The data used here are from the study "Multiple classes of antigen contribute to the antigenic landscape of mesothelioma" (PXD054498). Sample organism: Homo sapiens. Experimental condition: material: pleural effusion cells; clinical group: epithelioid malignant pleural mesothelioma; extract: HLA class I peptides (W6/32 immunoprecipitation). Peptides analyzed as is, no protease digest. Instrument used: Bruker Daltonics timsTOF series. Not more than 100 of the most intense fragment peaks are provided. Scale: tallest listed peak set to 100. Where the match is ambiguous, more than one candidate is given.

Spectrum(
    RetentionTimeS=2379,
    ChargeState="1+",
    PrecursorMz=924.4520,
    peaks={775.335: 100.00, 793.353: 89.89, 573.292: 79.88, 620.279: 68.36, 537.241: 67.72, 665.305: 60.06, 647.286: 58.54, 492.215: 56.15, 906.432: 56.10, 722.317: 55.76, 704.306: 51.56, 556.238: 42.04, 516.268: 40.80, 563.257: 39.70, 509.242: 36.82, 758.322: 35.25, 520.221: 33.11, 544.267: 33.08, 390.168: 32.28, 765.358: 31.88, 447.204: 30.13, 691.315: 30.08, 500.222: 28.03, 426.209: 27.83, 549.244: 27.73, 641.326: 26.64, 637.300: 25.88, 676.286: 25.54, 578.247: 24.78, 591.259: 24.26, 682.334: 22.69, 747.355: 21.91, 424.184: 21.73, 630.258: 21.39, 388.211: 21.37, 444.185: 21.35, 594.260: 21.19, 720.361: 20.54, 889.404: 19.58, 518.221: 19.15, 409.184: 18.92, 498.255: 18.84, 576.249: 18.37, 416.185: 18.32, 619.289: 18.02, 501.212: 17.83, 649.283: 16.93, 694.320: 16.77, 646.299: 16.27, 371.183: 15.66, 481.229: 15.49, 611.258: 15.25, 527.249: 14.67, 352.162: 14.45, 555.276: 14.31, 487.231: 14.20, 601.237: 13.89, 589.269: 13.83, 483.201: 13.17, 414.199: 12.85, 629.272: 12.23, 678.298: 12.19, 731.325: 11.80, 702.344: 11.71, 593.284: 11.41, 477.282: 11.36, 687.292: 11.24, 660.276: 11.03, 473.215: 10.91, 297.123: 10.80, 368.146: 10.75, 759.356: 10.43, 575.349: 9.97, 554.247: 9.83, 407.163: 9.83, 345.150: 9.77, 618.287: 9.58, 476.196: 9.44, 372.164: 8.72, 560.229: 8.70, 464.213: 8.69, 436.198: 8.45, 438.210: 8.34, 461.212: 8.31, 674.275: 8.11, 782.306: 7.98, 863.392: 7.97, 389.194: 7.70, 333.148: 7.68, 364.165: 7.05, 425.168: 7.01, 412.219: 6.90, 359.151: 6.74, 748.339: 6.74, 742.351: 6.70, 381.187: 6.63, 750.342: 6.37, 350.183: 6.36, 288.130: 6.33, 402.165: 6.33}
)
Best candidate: FGFGQGAGAL, 0.99
Theoretical neutral mass: 923.4501 Da; Mass error: -5.8 ppm; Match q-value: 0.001; Species: Homo sapiens; Residues the ladder does not order: F1-G2
Fragment assignments:
- 388.211: y5
- 516.268: y6
- 573.292: y7
- 720.361: y8
- 352.162: b3
- 409.184: b4
- 537.241: b5
- 594.260: b6
- 665.305: b7
- 722.317: b8
- 793.353: b9
- 520.221: b5-NH3
- 576.249: b6-H2O
- 647.286: b7-H2O
- 704.306: b8-H2O
- 775.335: b9-H2O
- 381.187: a4
- 509.242: a5
- 637.300: a7
- 694.320: a8
- 765.358: a9
- 906.432: p-H2O
- 333.148: internal FGQ
- 390.168: internal GFGQ